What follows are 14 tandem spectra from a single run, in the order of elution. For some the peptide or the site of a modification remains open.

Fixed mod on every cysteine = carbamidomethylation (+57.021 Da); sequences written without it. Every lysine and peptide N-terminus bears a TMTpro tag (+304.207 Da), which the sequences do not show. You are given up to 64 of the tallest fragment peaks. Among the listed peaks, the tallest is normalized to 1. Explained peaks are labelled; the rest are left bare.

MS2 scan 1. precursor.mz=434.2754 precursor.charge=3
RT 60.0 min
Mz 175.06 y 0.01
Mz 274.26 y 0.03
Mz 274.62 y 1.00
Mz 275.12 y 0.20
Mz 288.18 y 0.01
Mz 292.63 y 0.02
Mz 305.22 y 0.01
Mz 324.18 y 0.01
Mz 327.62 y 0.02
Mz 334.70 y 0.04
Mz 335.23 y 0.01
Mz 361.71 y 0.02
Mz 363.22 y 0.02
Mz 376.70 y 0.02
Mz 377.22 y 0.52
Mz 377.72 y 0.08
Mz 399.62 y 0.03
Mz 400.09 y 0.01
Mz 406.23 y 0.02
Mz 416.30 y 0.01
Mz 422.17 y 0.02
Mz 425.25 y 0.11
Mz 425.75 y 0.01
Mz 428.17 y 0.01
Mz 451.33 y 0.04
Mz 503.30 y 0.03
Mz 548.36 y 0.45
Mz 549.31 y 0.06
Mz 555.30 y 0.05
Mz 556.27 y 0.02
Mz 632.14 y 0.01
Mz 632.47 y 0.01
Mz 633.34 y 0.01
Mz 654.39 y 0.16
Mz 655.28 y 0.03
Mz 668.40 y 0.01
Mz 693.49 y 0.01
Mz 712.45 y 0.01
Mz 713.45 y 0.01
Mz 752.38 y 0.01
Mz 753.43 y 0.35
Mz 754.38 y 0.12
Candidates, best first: no reliable match
Neutral mass: 1299.804 Da

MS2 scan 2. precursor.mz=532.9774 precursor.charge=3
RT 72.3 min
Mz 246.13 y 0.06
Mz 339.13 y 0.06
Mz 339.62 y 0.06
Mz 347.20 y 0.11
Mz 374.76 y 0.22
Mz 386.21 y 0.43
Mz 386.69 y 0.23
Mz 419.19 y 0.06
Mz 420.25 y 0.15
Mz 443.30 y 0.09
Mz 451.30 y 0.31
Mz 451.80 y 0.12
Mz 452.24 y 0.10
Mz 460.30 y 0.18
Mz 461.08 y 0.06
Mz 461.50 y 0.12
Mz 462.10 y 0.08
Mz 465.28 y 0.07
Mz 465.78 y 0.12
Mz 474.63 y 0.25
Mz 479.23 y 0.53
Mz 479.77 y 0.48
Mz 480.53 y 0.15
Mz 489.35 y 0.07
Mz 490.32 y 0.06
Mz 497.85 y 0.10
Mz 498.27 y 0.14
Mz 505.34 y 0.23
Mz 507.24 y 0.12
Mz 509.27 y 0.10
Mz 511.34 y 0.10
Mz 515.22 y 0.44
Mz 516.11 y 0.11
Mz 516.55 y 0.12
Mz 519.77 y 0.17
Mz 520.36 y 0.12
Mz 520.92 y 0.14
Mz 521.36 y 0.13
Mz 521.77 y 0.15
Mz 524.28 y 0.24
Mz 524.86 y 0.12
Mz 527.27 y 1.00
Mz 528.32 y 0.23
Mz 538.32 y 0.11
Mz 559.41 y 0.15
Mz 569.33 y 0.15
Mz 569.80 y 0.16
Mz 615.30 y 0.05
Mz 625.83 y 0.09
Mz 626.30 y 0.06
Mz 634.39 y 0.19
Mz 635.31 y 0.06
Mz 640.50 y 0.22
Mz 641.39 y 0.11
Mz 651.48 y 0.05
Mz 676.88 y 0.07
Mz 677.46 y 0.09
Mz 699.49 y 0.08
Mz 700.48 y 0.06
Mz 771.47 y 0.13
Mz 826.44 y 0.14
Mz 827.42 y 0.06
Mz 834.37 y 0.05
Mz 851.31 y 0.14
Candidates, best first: no reliable match
Neutral mass: 1595.910 Da

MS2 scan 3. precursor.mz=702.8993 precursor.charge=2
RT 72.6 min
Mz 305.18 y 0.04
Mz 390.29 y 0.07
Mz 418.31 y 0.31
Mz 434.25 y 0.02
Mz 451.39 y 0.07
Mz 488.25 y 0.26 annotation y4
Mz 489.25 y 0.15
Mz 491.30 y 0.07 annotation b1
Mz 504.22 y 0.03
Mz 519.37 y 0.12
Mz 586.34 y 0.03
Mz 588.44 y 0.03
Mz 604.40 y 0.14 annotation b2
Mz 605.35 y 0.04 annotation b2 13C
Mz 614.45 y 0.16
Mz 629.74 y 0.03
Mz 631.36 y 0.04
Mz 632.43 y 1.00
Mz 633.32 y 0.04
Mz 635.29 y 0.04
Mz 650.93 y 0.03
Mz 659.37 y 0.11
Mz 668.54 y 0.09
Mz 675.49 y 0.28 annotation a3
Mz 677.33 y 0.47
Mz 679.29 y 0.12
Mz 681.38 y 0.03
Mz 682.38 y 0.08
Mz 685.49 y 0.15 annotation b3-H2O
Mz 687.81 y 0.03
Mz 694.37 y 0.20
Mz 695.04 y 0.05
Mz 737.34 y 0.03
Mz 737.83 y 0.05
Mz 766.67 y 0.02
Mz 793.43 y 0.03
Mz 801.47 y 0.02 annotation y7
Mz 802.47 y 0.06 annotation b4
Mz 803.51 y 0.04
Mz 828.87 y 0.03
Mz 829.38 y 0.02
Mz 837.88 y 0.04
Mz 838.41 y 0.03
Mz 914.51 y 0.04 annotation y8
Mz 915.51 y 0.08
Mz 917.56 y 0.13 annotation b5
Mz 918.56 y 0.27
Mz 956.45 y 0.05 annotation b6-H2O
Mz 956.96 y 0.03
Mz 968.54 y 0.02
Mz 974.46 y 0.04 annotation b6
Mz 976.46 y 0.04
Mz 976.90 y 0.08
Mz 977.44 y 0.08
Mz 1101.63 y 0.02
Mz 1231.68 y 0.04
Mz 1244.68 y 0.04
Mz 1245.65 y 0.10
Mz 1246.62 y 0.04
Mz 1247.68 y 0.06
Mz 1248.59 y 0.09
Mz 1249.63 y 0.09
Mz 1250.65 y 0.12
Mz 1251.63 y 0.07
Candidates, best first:
  WLVVDGQQR | likely
Neutral mass: 1403.784 Da

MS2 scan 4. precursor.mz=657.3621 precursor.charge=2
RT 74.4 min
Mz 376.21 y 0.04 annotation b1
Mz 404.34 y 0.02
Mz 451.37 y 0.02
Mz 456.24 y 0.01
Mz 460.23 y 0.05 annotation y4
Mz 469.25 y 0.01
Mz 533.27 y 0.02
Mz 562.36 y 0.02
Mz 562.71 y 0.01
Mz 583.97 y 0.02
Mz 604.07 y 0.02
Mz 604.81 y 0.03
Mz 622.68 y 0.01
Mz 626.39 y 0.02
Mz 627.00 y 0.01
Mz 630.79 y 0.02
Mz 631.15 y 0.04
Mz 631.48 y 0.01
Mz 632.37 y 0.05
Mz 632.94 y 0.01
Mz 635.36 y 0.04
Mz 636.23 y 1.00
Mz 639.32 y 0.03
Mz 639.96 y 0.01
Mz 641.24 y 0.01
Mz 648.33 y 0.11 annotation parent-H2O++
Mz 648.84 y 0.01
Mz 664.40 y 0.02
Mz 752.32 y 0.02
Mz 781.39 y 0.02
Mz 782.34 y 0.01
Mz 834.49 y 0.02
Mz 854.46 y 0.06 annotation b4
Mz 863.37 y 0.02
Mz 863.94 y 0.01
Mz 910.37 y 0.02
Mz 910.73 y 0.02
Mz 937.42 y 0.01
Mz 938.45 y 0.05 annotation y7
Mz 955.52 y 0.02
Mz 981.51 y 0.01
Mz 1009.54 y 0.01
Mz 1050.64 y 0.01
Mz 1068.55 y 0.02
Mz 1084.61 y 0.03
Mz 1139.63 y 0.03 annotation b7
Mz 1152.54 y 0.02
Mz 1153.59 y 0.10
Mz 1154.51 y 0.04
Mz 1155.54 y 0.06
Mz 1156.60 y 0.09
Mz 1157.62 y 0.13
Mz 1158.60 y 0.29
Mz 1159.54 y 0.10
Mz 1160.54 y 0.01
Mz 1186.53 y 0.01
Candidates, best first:
  AWYETLAR | probable
Share of listed intensity explained: 11%; Backbone bonds with an ion: 3 of 7; Neutral mass: 1312.710 Da

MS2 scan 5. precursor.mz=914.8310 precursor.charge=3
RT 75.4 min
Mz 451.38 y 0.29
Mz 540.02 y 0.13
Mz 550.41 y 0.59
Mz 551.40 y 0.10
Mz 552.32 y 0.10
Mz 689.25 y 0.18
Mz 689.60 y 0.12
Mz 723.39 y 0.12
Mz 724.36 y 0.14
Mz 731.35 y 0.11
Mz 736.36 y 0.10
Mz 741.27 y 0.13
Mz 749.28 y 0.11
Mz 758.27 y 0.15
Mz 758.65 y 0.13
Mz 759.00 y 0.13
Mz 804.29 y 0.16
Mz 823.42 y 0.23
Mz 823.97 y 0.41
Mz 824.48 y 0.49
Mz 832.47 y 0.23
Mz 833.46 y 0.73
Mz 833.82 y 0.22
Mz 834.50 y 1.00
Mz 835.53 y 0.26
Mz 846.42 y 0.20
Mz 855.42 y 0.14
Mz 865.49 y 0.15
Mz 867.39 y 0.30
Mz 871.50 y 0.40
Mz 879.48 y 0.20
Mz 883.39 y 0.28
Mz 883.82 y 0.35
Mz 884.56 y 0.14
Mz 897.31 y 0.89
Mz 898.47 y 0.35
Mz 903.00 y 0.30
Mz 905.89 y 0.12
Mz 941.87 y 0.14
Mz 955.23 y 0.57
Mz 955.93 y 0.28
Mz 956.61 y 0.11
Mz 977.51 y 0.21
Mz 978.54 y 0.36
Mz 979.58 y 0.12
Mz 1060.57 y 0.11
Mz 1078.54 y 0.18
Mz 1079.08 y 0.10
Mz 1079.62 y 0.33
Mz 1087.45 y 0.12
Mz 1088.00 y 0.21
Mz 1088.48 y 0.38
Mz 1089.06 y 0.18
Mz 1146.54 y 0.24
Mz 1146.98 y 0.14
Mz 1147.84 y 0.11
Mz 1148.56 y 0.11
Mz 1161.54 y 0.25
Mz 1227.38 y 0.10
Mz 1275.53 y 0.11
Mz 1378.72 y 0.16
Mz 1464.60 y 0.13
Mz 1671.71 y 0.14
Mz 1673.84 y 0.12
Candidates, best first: no peptide assigned
Neutral mass: 2741.471 Da

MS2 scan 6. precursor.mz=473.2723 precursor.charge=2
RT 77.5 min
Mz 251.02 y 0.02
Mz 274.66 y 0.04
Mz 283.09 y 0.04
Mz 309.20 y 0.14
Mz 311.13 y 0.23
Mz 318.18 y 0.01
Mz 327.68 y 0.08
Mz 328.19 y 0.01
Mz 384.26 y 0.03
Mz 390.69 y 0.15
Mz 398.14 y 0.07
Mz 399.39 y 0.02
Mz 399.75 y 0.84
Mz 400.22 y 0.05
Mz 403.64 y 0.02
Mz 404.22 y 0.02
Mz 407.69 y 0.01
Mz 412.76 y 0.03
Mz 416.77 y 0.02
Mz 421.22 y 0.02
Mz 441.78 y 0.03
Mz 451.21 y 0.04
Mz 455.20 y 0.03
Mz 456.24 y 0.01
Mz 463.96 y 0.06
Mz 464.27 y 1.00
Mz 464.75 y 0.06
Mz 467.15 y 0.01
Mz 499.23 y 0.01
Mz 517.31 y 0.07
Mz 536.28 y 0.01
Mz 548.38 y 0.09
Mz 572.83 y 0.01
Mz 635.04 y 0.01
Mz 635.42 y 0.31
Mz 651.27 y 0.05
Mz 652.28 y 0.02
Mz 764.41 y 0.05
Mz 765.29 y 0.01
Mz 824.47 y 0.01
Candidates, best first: no peptide assigned
Neutral mass: 944.530 Da

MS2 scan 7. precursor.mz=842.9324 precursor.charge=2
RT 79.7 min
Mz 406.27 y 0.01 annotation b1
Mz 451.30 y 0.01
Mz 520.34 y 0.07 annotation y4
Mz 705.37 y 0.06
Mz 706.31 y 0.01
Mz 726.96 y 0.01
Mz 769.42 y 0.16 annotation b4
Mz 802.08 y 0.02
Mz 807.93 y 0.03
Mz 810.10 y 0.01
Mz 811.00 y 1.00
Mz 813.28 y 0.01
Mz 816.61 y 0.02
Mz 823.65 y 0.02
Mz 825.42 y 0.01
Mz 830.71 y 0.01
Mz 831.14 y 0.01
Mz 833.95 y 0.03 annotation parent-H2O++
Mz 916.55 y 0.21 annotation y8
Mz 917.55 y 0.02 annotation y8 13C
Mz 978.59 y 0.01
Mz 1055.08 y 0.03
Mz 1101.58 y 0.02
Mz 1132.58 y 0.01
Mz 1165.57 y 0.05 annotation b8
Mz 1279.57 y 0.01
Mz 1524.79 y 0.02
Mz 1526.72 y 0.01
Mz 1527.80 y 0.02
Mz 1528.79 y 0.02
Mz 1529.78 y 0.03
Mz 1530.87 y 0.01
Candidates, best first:
  TM(+15.99)TDPIADMLTR | probable
Share of listed intensity explained: 28%; Backbone bonds with an ion: 3 of 11; Neutral mass: 1683.850 Da

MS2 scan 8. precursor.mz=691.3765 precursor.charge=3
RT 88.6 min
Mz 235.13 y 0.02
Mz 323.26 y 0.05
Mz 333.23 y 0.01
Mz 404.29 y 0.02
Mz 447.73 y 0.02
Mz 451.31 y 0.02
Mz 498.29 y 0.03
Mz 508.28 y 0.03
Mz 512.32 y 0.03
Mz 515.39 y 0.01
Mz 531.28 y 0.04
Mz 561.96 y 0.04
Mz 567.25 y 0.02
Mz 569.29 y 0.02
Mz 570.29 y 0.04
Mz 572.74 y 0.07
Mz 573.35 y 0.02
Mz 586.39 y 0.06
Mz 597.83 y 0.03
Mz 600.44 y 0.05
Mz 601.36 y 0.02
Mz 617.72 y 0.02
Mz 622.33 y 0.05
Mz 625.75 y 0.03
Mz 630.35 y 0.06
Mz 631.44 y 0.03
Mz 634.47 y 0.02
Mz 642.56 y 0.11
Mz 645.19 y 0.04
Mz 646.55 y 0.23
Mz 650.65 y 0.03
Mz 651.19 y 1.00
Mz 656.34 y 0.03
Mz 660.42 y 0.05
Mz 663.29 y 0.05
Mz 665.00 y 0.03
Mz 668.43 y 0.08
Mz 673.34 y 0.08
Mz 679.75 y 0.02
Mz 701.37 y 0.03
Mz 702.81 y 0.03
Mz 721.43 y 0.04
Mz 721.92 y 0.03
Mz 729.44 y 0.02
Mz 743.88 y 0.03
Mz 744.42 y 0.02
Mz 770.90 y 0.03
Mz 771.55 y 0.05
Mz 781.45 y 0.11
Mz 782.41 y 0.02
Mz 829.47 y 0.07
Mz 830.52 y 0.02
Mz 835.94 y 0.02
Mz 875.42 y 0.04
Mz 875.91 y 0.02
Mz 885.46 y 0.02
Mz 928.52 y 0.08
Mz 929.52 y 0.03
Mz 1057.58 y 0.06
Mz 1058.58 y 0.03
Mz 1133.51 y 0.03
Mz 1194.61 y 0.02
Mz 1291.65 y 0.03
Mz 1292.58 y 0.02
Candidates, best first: no peptide assigned
Neutral mass: 2071.108 Da

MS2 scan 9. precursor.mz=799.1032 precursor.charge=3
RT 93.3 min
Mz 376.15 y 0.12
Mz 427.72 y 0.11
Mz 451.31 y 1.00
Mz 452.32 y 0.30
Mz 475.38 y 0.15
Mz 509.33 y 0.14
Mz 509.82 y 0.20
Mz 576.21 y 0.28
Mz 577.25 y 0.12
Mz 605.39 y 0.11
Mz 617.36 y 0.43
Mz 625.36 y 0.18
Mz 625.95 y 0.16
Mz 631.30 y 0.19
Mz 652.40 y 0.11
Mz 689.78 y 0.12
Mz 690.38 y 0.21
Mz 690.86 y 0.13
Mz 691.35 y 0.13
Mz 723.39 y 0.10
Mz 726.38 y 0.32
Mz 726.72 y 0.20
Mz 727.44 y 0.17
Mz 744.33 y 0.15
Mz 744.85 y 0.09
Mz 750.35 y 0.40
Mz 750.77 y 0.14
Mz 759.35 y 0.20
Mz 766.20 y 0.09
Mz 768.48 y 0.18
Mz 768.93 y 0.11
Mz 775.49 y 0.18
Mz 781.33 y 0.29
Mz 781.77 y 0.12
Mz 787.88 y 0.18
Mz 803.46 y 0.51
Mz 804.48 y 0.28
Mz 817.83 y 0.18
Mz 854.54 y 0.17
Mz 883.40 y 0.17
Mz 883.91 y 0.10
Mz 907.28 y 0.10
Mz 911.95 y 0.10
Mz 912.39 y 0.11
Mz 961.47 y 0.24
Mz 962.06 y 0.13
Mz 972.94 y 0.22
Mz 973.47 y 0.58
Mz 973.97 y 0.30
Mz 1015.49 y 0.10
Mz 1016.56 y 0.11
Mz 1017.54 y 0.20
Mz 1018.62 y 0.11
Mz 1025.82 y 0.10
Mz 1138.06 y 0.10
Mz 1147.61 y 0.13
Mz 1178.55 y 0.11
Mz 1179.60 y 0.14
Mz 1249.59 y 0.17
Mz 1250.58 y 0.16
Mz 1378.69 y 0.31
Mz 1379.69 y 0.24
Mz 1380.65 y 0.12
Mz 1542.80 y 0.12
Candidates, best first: no reliable match
Neutral mass: 2394.288 Da

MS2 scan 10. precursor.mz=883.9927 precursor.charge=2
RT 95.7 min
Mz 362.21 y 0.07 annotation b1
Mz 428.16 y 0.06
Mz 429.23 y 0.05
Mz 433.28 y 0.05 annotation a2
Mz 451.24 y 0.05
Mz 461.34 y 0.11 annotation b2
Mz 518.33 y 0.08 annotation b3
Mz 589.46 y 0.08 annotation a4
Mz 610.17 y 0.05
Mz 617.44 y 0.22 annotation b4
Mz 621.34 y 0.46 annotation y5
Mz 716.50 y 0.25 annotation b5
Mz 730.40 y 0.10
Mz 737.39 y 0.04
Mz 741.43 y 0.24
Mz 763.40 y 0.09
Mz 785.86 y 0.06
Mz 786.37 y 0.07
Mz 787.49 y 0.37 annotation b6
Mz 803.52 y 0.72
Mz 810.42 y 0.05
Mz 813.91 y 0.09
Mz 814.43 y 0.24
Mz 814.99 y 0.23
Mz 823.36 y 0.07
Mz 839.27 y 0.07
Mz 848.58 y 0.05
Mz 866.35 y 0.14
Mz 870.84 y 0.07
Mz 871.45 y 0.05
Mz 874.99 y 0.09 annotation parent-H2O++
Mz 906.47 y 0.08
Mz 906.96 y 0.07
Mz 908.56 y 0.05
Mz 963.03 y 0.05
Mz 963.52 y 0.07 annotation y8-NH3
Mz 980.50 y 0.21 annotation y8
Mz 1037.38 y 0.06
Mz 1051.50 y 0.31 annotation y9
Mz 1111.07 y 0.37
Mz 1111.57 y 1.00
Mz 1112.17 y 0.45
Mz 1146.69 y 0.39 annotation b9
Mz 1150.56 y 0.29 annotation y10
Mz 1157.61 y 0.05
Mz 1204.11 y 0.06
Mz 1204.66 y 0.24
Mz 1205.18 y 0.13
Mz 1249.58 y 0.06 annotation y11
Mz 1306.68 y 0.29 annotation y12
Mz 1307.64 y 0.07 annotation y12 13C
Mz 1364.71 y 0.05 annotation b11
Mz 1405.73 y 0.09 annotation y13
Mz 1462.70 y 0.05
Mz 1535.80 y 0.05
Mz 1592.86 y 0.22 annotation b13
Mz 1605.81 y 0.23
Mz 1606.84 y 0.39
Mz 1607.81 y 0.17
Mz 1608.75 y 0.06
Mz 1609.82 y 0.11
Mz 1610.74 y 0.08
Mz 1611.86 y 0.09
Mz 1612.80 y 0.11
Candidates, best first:
  GVGVVAPFDFALDR | confident
Share of listed intensity explained: 37%; Backbone bonds with an ion: 9 of 13; Neutral mass: 1765.971 Da

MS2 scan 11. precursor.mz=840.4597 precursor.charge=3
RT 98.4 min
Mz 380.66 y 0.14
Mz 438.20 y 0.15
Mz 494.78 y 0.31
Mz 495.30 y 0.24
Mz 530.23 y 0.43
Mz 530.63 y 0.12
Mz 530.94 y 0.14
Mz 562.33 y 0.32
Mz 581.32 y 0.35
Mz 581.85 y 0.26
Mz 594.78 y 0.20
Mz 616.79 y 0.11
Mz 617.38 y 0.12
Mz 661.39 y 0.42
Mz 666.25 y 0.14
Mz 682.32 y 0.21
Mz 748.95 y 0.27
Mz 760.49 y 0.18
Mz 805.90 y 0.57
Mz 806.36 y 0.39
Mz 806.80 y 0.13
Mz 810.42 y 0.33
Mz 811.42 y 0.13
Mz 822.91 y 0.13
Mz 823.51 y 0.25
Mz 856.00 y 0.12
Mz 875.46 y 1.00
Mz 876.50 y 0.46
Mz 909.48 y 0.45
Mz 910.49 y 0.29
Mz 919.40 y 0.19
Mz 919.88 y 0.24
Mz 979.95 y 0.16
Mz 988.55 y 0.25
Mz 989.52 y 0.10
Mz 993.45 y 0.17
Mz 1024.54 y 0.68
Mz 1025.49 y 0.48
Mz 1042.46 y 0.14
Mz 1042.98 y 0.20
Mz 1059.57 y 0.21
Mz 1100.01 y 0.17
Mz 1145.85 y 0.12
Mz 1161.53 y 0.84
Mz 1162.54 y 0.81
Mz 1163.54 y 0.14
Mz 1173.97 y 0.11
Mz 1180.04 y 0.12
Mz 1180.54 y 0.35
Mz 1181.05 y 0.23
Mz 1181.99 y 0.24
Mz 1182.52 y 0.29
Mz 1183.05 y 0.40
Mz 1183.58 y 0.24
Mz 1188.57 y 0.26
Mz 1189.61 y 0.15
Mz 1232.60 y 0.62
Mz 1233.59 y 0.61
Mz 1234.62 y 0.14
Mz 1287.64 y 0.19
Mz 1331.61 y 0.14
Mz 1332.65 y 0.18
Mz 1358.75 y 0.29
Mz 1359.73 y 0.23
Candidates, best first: no reliable match
Neutral mass: 2518.357 Da

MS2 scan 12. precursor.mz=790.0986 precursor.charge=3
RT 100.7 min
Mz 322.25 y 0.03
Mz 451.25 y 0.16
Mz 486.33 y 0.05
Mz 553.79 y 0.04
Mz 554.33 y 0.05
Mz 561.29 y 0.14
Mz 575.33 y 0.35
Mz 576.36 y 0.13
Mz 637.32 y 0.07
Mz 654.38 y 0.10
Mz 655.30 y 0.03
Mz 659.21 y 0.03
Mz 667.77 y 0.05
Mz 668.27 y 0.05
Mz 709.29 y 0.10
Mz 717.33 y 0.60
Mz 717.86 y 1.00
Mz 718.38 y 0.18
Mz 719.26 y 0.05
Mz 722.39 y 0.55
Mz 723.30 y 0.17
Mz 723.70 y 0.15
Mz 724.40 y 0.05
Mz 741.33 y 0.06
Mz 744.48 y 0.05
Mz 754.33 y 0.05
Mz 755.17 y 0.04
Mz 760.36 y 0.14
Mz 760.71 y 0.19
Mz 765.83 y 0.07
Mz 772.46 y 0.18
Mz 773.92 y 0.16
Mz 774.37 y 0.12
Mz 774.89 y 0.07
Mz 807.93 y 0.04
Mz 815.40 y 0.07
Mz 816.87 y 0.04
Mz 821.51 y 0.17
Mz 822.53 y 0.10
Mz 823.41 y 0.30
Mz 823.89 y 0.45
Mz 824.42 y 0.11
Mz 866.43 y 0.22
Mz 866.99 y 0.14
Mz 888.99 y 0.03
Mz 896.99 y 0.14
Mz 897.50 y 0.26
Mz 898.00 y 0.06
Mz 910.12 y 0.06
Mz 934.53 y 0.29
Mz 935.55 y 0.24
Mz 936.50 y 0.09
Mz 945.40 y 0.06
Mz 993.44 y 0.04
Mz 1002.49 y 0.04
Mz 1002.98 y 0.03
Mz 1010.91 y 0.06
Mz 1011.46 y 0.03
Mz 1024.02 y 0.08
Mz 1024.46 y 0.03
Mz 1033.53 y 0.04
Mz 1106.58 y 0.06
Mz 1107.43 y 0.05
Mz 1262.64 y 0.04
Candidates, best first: no reliable match
Neutral mass: 2367.274 Da

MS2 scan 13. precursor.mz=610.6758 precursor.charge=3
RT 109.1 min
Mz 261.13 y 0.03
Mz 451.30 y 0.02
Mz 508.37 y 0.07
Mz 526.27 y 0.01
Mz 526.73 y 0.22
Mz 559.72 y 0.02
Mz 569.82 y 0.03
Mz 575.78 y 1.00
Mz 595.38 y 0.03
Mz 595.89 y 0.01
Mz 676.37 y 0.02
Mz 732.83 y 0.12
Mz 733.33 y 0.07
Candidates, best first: no peptide assigned
Neutral mass: 1829.006 Da

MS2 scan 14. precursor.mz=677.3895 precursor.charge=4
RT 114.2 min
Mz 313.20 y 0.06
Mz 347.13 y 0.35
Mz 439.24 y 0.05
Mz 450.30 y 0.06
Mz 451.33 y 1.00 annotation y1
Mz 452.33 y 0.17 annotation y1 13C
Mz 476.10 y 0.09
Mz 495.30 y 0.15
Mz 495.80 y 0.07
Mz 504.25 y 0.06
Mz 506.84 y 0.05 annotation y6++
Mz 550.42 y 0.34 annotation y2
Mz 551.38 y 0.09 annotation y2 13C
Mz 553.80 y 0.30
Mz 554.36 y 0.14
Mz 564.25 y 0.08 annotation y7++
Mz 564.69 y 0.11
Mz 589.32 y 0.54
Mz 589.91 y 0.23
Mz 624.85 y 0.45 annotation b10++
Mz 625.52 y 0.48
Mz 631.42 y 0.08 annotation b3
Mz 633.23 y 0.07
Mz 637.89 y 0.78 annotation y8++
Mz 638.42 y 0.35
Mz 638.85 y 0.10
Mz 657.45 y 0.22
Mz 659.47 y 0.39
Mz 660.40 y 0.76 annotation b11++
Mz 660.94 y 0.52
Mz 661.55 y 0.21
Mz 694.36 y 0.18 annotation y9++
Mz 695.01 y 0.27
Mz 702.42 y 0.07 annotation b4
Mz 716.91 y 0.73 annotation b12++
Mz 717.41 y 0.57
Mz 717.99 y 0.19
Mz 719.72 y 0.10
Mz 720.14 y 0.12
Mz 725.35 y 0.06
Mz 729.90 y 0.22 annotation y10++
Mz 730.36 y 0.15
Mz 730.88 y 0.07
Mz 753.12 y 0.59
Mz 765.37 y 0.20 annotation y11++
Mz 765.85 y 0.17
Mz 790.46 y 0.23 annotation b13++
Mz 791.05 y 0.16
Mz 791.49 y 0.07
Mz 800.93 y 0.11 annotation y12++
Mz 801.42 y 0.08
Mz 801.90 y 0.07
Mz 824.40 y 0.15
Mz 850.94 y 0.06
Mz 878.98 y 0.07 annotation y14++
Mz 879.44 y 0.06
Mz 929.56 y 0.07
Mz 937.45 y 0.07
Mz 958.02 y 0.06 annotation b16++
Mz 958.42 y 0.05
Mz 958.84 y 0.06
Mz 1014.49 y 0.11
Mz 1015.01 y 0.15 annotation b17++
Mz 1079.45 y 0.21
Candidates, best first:
  NIVAFTGVAAALFDYGIEVK | confident
Share of listed intensity explained: 42%; Backbone bonds with an ion: 14 of 19; Neutral mass: 2705.529 Da

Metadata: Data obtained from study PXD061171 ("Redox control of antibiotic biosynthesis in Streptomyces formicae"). Biological source: Streptomyces formicae. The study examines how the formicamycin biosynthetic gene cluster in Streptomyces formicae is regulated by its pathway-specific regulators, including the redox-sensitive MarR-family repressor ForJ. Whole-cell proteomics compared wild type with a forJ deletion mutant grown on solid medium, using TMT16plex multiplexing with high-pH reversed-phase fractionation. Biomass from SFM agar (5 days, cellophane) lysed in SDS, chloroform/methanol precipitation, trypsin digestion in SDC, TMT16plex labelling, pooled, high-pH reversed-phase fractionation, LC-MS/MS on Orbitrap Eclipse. Sample details: material: whole-cell biomass; medium: SFM agar; time: 5 days growth. Proteins were cut into peptides with trypsin. Acquisition details: instrument Orbitrap Eclipse, fragmentation CID. Fragments were measured at unit resolution, so match them within 0.5 m/z.